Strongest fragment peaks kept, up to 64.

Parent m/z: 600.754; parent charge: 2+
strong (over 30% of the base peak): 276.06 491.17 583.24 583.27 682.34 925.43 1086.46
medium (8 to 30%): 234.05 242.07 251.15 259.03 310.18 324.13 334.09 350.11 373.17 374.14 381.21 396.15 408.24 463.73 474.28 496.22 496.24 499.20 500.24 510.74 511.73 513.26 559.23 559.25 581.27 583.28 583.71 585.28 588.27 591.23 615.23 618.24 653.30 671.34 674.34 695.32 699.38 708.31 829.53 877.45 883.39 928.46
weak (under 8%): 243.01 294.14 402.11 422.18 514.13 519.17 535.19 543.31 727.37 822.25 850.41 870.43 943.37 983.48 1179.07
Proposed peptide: DC[+57.0215]GWVSDAYK
P(correct): 99%
Modifications: carbamidomethylation on C2; Molecular formula: C52H73N13O18S; Intensity explained: 40%; Protein: Long chronological lifespan protein 2 (LCL2, Q08045); Protein's organism: Saccharomyces cerevisiae; Order not shown by the fragments: D1-C2, G3-W4, Y9-K10
Annotation: 276.06: b2 | 310.18: y2 | 373.17: int. VSDA | 381.21: y3 | 491.17: a4 | 496.24: y4 | 519.17: b4 | 583.27: y5 | 618.24: b5 | 682.34: y6 | 850.41: y7-18 | 925.43: y8

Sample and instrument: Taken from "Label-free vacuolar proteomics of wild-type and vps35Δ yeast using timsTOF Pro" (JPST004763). Derived from Saccharomyces cerevisiae. Experimental condition: strain: BY4741; material: isolated vacuoles; genotype: wild type; time: stationary phase. Digestion protease: trypsin. The mass spectrometer was timsTOF Pro.